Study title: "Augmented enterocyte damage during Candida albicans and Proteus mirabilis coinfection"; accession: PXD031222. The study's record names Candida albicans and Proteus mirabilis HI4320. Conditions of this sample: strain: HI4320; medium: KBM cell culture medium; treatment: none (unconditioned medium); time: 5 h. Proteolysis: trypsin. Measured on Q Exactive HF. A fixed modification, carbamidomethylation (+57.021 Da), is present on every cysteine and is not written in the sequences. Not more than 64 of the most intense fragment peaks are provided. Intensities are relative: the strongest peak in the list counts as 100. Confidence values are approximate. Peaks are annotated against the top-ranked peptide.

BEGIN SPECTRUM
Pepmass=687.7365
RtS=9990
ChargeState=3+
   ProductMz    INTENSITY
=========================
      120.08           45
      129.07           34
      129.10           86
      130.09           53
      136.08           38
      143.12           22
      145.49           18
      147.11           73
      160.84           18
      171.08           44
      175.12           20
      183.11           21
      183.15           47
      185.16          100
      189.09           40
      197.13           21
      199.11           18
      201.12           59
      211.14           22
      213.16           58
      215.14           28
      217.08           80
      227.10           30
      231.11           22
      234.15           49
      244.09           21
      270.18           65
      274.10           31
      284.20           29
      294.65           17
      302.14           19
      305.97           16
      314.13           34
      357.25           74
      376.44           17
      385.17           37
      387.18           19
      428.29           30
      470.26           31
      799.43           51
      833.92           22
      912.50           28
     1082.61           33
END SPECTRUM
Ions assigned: 147.11 y(1) +K | 357.25 y(3) +PI | 428.29 y(4) +A | 799.43 y(7) +DQQ | 912.50 y(8) +I | 1082.61 y(10) +GL | 213.16 b(2) +LV | 270.18 b(3) +G | 129.10 y(1)-H2O | 130.09 y(1)-NH3 | 185.16 a(2) | 284.20 ILG internal | 314.13 PES internal | 385.17 PESA internal | 470.26 LIDQ internal
Candidate: LVGVPESAILGLIDQQAPIK [90%]
Error: -0.2 ppm; Intensity explained: 48%; Bond coverage: 8 of 19; Protein: DNA-binding protein (PMI1846, B4EZT4); Organism: Proteus mirabilis; Observed mass: 2060.188 Da